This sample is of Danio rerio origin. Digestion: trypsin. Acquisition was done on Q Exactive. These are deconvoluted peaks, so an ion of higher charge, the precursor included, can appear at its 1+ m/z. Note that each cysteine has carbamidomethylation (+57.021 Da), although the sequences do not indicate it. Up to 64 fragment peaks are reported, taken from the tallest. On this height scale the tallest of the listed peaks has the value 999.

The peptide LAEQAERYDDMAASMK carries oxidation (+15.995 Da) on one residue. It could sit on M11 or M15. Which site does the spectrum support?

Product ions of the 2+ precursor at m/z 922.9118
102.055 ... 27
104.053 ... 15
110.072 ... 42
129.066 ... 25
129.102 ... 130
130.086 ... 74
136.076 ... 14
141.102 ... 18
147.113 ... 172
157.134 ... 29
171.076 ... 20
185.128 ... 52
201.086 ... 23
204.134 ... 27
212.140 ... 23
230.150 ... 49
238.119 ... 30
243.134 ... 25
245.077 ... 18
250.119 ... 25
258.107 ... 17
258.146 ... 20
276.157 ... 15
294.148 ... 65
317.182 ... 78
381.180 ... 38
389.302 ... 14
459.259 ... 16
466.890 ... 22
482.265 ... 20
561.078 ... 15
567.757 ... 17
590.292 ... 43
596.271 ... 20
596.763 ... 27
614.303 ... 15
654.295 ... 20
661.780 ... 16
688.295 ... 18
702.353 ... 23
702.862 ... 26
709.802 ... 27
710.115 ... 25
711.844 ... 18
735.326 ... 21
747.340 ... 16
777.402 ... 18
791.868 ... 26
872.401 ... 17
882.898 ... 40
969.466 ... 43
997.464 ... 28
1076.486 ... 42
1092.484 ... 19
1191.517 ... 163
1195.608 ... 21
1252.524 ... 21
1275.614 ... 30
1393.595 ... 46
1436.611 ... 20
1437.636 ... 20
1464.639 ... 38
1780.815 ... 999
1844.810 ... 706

There is a fit between y2 at 294.148, b12 at 1393.595 and b13 at 1464.639 and M15, and none between y2 at 294.148, b12 at 1393.595 and b13 at 1464.639 and M11. The modification is placed on M15, which gives LAEQAERYDDMAASM[+15.9949]K.

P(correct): 98%
Ion assignments: 102.055 [immonium E], 104.053 [immonium M], 129.102 [y1-H2O], 130.086 [y1-NH3], 136.076 [immonium Y], 147.113 [y1], 157.134 [a2], 185.128 [b2], 230.150 [y2-CH4SO], 294.148 [y2], 317.182 [y3-CH4SO], 381.180 [y3], 459.259 [y5-CH4SO], 590.292 [y6-CH4SO], 596.271 [b10²⁺], 654.295 [y6], 688.295 [b12-H2O²⁺], 1191.517 [b10], 1393.595 [b12], 1464.639 [b13], 1844.810 [precursor]